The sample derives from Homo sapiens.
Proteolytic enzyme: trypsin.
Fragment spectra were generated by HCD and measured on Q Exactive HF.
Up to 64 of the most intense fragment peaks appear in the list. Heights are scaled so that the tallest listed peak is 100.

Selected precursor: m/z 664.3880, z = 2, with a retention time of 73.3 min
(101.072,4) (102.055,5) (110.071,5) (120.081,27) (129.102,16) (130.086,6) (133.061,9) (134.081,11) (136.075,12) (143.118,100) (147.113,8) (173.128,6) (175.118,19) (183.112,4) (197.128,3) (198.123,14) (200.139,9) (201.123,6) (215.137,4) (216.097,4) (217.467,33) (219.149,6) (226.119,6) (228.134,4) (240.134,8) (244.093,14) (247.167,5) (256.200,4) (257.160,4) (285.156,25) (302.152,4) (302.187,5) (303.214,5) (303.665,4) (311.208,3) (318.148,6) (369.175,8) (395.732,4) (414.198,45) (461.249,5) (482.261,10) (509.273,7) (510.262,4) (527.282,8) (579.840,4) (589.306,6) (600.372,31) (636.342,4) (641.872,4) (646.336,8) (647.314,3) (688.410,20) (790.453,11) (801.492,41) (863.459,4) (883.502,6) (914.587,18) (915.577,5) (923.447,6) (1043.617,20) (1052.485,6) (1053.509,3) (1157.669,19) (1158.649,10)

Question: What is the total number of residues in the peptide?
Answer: 11 residues in total.

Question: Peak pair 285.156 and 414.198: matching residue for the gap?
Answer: The separation is 129.042, consistent with glutamate (E) at residue mass 129.043.

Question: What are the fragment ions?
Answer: y1 +R 175.118 | y2 +K 303.214 | y6 688.410 | y7 +L 801.492 | y8 +I 914.587 | y9 +E 1043.617 | y10 +N 1157.669 | b2 +(cam)-IN 285.156 | b3 +E 414.198 | b4 +I 527.282 | b4-H2O 509.273 | a1 143.118 | a2 257.160 | int. LS-CO 173.128 | int. LS-H2O 183.112 | int. LS 201.123 | int. NE-CO 216.097 | int. NE 244.093 | immonium E 102.055

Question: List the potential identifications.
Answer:
1. (cam)-INEILSNALKR, probability 0.85
2. another sequence or form, probability 0.15

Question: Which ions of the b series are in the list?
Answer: b2, b3 and b4.

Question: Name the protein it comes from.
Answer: Heterogeneous nuclear ribonucleoprotein M (HNRNPM, P52272), residues 372 to 382.

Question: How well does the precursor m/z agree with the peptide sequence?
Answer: The error is -0.4 ppm, given a calculated m/z of 664.3883.